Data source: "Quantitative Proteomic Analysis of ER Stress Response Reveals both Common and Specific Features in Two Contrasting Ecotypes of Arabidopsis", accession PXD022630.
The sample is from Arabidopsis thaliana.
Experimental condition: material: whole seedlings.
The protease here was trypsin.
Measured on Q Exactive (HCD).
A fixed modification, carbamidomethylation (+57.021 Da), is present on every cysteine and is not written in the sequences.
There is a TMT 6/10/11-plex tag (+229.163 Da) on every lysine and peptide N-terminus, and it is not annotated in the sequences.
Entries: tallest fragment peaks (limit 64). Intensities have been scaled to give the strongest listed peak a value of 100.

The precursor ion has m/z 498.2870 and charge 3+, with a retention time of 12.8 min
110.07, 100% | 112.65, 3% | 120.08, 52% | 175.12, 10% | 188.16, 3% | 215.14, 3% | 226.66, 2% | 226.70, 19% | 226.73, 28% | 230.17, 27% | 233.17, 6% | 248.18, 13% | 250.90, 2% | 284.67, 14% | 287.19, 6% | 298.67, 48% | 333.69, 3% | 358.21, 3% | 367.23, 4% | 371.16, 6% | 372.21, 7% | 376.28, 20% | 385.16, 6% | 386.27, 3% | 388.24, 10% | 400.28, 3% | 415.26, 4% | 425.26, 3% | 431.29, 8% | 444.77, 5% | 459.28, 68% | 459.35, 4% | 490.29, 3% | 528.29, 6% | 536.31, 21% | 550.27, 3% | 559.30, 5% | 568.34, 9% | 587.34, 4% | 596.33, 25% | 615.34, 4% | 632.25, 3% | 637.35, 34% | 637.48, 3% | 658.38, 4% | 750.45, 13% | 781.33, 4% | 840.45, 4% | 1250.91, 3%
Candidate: GTAHFLTCK
Est. probability: 0.99
Alternative assignments: none
Modifications: only the fixed ones
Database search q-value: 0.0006
Neutral mass: 1491.839 Da
Order not shown by the fragments: none
Peak assignments: 110.07: imm. H | 459.28: b3 | 120.08: imm. F | 298.67: b4++ | 637.35: y3 | 230.17: tag ion | 596.33: b4 | 536.31: y2 | 376.28: y1 | 750.45: y4 | 388.24: b2 | 568.34: a4 | 431.29: a3 | 372.21: b5++ | 287.19: b1 | 215.14: internal LT